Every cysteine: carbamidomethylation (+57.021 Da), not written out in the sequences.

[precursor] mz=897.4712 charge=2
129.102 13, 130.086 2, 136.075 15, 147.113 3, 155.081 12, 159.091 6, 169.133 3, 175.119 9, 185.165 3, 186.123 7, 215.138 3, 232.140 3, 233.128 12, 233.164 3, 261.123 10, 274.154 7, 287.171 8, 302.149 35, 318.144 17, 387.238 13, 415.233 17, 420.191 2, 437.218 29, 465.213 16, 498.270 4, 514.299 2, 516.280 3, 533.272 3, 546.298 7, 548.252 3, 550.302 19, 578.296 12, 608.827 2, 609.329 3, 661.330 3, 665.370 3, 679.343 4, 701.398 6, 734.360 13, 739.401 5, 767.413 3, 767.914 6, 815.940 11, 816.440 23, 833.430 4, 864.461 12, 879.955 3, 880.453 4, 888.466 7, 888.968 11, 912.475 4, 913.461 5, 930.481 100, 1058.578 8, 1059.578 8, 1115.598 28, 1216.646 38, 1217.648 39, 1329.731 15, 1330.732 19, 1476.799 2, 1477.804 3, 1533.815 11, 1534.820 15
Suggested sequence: YPGFITGKPVGMGGSLGR
Probability correct: 0.99
Mods: none
Elemental formula: C81H128N22O22S
Mass error: -0.9 ppm
Matched intensity: 85%
Bonds covered: 13 of 17
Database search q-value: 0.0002
From protein: Glutamate dehydrogenase (gdhA, L7VIT7)
Protein's organism: Thermoclostridium stercorarium
Measured neutral mass: 1792.928 Da
Residues the ladder does not order: G11-M12, G13-L16
What each peak is: imm. Y (136.075), internal-PG (155.081), y1+ (175.119), internal-GK (186.123), internal-IT (215.138), y2+ (232.140), a2+ (233.128), b2+ (261.123), internal-TGK (287.171), internal-PGF (302.149), b3+ (318.144), y4-NH3+ (415.233), a4+ (437.218), b4+ (465.213), internal-PGFIT (516.280), y6+ (546.298), b11-H2O++ (550.302), b5+ (578.296), y13++ (608.827), y13++ isotope (609.329), b6-H2O+ (661.330), y14++ (665.370), b6+ (679.343), y8+ (734.360), y16++ (767.413), y16++ isotope (767.914), y17++ (815.940), y9+ (833.430), b8+ (864.461), parent-H2O++ (888.466), parent-H2O++ isotope (888.968), y10-H2O+ (912.475), y10-NH3+ (913.461), y10+ (930.481), y11+ (1058.578), y11+ isotope (1059.578), y12+ (1115.598), y13+ (1216.646), y13+ isotope (1217.648), y14+ (1329.731), y14+ isotope (1330.732), y15+ (1476.799), y15+ isotope (1477.804), y16+ (1533.815), y16+ isotope (1534.820)

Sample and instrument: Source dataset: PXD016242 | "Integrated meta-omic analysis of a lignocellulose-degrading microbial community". Enzyme: trypsin. Acquired on Q Exactive with HCD.